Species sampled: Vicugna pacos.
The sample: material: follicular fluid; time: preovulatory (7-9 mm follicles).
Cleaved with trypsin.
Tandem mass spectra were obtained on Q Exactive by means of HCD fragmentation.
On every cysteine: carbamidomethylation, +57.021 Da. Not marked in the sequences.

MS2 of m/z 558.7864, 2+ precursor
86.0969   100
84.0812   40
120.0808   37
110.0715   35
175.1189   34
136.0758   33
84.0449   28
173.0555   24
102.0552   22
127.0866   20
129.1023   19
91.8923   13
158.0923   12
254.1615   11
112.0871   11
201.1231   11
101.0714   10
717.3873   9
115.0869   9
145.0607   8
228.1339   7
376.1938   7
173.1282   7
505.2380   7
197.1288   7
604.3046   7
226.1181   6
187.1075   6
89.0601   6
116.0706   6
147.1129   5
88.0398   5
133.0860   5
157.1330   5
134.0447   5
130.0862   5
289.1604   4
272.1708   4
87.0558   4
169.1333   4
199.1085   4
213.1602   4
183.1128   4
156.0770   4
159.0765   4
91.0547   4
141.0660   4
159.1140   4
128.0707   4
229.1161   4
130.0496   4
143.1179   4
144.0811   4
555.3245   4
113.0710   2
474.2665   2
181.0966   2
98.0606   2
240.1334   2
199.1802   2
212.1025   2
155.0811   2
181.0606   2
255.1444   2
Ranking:
#1 DGVQLVESNR (0.99)
PTMs: none; Formula: C45H77N15O18; Calculated mass: 1115.5571 Da; Precursor error: +1.0 ppm; Matched intensity: 43%; Bonds covered: 7 of 9; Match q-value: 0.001; Source protein: Fibroblast growth factor receptor (FGFR1, A0ABM5CCE5); Protein's organism: Vicugna pacos; Measured neutral mass: 1115.558 Da; Order not fixed by the main ion series: D1-G2, V3-Q4
Marked peaks:
| m/z | ion |
|---|---|
| 84.0449 | imm E-H2O |
| 86.0969 | imm L/I |
| 87.0558 | imm N |
| 88.0398 | a1 |
| 101.0714 | imm Q |
| 102.0552 | imm E |
| 112.0871 | imm R-NH3 |
| 145.0607 | a2 |
| 158.0923 | y1-NH3 |
| 173.0555 | b2 |
| 175.1189 | y1 |
| 289.1604 | y2 |
| 376.1938 | y3 |
| 505.2380 | y4 |
| 604.3046 | y5 |
| 717.3873 | y6 |